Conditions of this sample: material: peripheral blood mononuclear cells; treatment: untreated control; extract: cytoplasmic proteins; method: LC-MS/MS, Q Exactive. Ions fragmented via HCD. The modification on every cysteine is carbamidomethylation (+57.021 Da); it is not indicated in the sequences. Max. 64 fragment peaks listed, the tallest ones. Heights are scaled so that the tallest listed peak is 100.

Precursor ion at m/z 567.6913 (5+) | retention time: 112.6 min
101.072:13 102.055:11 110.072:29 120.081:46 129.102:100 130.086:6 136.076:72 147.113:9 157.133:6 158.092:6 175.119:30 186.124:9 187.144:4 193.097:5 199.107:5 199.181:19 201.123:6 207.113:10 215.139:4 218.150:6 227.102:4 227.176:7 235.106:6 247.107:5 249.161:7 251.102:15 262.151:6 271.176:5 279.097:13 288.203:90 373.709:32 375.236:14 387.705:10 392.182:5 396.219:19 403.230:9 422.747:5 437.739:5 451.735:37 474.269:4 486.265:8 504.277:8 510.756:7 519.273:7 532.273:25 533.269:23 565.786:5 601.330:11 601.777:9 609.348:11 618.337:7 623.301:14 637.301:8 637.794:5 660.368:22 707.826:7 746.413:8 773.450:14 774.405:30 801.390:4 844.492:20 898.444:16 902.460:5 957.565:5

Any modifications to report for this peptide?
No modification to report.

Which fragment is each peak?
  101.072 Q immonium
  102.055 E immonium
  110.072 H immonium
  120.081 F immonium
  136.076 Y immonium
  158.092 y1-NH3
  175.119 y1
  186.124 internal GK
  207.113 internal YA-CO
  235.106 internal YA
  251.102 internal YD-CO
  271.176 y2-NH3
  279.097 internal YD
  288.203 y2
  387.705 b6++
  392.182 internal DYI
  403.230 y3
  422.747 y7++
  451.735 b7++
  474.269 y12+++
  532.273 y4
  533.269 b8++
  618.337 y10++
  660.368 y5
  707.826 b11++
  746.413 a6
  773.450 y6
  774.405 b6
  844.492 y7
  902.460 b7
  957.565 y8

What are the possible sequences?
FLRGYHQYAYDGKDYIALKEDLR (99%)

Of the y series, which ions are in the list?
y1, y2, y3, y4, y5, y6, y7, y8, y10 and y12.

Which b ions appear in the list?
b6, b7, b8 and b11.

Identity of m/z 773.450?
The m/z 773.450 peak is y6, meaning the last 6 residues (LKEDLR), charge 1+.